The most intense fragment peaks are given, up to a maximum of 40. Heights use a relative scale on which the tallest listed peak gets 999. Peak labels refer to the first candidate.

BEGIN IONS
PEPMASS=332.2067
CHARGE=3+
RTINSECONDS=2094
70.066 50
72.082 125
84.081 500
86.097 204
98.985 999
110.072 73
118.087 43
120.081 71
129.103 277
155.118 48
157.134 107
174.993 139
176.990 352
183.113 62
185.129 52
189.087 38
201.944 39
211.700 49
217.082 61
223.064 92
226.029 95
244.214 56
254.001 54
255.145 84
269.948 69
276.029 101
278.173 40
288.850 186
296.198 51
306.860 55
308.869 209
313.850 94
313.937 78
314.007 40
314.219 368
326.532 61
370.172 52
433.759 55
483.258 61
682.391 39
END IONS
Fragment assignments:
- y1 +V, 118.087
- y2 +H, 255.145
- y3 +D, 370.172
- y4 +L, 483.258
- y6 +AK, 682.391
- y8(2+) +AL, 433.759
- b2-NH3, 183.113
- b3-NH3, 296.198
- prec-NH3(3+), 326.532
- Imm-V, 72.082
- Imm-K-NH3, 84.081
- Imm-L/I, 86.097
- Imm-H, 110.072
Match: KALAKLDHV, very high, 99%
Mods: none
Molecular formula: C45H79N13O12
Precursor error: +1.2 ppm
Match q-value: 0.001
Source protein: Interferon-induced, double-stranded RNA-activated protein kinase (EIF2AK2, P19525)
Position in protein: 310-318
Neutral mass: 993.598 Da
Residues whose order the peaks leave open: A2-L3, A4-K5

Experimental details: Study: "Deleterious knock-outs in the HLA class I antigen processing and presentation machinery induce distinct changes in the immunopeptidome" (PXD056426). The sample was sourced from Homo sapiens. Sample details: strain: HAP1; material: cultured cells; extract: HLA class I immunopeptides (W6/32 immunoprecipitation). No protease was used to prepare these peptides. The measurements used Q Exactive HF as the mass spectrometer and HCD for fragmentation.